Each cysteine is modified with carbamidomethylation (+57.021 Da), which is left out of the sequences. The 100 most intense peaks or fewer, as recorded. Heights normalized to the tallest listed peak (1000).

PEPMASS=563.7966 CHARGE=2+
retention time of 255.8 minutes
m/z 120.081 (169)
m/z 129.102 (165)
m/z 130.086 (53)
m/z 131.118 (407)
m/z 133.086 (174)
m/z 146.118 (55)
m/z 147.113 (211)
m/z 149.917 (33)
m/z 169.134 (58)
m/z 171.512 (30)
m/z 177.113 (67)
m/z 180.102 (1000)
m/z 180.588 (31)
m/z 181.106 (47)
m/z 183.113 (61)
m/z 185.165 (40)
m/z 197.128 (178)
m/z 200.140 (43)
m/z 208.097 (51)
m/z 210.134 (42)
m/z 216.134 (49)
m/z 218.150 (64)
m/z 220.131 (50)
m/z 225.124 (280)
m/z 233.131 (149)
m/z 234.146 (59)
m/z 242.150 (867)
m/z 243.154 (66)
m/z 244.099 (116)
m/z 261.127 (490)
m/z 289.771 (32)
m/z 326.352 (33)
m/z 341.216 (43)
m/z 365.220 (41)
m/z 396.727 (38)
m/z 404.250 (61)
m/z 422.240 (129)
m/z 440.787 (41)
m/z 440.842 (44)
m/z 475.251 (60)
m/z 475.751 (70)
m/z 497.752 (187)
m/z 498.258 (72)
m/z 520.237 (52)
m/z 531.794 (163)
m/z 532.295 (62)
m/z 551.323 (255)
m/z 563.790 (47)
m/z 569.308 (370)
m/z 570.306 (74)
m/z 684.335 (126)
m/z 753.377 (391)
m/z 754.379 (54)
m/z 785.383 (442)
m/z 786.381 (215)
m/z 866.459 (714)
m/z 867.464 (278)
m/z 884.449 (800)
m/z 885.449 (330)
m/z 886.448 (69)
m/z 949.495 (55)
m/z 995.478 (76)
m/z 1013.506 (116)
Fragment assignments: [(147.113, "y1 +K"), (218.150, "y2 +A"), (365.220, "y3 +F"), (422.240, "y4 +G"), (569.308, "y5 +F"), (684.335, "y6 +D"), (785.383, "y7 +T"), (884.449, "y8 +V"), (242.150, "b2 +LQ"), (341.216, "b3 +V"), (129.102, "y1-H2O"), (130.086, "y1-NH3"), (200.140, "y2-H2O"), (995.478, "y9-NH3"), (497.752, "y9-H2O(2+)"), (225.124, "b2-NH3"), (120.081, "imm F"), (243.154, "b2+i"), (498.258, "y9-H2O(2+)+i"), (570.306, "y5+i"), (786.381, "y7+i"), (885.449, "y8+i"), (886.448, "y8+2i")]
Likeliest peptide: LQVTDFGFAK as its M+1 isotope
Chance of being right: 0.90
Theoretical neutral mass: 1124.5866 Da; Share of listed intensity explained: 46%; Bond coverage: 8 of 9; Neutral mass: 1125.579 Da (M+1 peak); Stretches of unproven order: L1-Q2

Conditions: Biological source: Homo sapiens. Sample conditions: extract: multidrug inhibitor bead kinase enrichment; method: 2 m monolithic silica-C18 column, Q Exactive. These are HCD spectra.